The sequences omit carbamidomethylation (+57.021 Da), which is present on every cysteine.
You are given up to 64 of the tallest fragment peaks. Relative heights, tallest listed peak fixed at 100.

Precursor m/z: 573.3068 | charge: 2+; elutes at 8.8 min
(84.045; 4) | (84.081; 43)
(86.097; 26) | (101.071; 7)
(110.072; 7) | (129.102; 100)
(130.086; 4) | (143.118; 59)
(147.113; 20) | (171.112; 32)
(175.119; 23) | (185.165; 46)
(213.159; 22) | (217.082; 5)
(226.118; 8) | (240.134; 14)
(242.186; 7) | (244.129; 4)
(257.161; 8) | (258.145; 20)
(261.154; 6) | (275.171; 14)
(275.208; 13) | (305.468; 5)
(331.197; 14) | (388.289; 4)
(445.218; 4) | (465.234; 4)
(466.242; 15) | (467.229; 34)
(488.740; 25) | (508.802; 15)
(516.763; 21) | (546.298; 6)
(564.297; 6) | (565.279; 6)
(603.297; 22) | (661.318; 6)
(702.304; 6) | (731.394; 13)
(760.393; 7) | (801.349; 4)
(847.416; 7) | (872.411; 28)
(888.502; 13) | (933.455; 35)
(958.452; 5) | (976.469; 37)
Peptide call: IVSDKHYQR
Probability correct: 99%
Modified residues: none
Formula: C50H80N16O15
Calculated mass: 1144.5989 Da
Explained intensity: 39%
Bonds covered: 6 of 8
From protein: Aldehyde dehydrogenase domain-containing protein (100113596, A0A7M7QFQ1)
Location: 440-448
Taxon: Nasonia vitripennis
Ions assigned: 185.17 -> a2 | 84.08 -> K-NH3 immonium | 933.46 -> y7 | 467.23 -> y7^2 | 86.10 -> L/I immonium | 175.12 -> y1 | 213.16 -> b2 | 603.30 -> y4 | 516.76 -> y8^2 | 466.24 -> y3 | 731.39 -> y5 | 101.07 -> Q immonium | 110.07 -> H immonium | 564.30 -> p-H2O^2 | 84.05 -> Q-NH3 immonium
Apparently also in the isolation window: AVSEVDRDQK [z=2] - 147.11 -> y1 | 171.11 -> b2 | 258.15 -> b3 | 275.17 -> y2 | 546.30 -> y4 | 760.39 -> y6 | 872.41 -> b8 | 976.47 -> y8

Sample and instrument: Sample from Nasonia vitripennis. Peptides were produced with trypsin as the protease. These spectra were measured on Q Exactive HF.